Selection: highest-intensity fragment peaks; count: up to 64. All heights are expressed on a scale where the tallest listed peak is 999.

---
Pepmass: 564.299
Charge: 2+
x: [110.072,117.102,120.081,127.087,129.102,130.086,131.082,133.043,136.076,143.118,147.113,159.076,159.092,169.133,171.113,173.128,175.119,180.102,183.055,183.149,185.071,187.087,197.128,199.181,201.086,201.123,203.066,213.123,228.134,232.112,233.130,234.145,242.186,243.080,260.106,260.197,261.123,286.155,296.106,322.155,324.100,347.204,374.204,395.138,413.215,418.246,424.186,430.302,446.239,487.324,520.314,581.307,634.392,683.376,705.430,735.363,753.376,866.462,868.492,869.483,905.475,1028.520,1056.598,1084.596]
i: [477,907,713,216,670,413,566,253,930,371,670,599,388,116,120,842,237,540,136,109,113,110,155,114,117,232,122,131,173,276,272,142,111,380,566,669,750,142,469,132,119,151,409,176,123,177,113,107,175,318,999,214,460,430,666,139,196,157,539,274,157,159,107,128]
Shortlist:
  VC[Carbamidomethyl]YAFGGLIK, probability 50%
  VC[Carbamidomethyl]YAFGGIIK, probability 50%
The I/L forms fit the peaks equally well.
Fragment ions (best match):
mz,ion
147.113,y1
260.197,y2
430.302,y4
487.324,y5
634.392,y6
705.430,y7
868.492,y8
1028.520,y9
260.106,b2
129.102,y1-H2O
130.086,y1-NH3
242.186,y2-H2O
232.112,a2
228.134,internal GGL
395.138,internal C[Carbamidomethyl]YA
120.081,immonium F
133.043,immonium C(cam)
136.076,immonium Y

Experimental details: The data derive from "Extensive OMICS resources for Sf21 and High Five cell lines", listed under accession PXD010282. Organisms in this study: Spodoptera frugiperda and Trichoplusia ni. Cell pellets lysed by sonication in RapiGest, reduced/alkylated, TCA precipitated, LysC/trypsin digested, HLB desalted, offline high-pH RP fractionation into 10 pooled fractions; nanoLC-MS/MS DDA HCD on Orbitrap Fusion Lumos. Experimental condition: strain: Sf21; material: cells; extract: tryptic peptides, high pH reversed-phase prefractionated; method: MaxQuant Andromeda peak list, HCD FTMS. The digestion used trypsin. Fragments with a clear isotope pattern were recalculated as singly charged ions.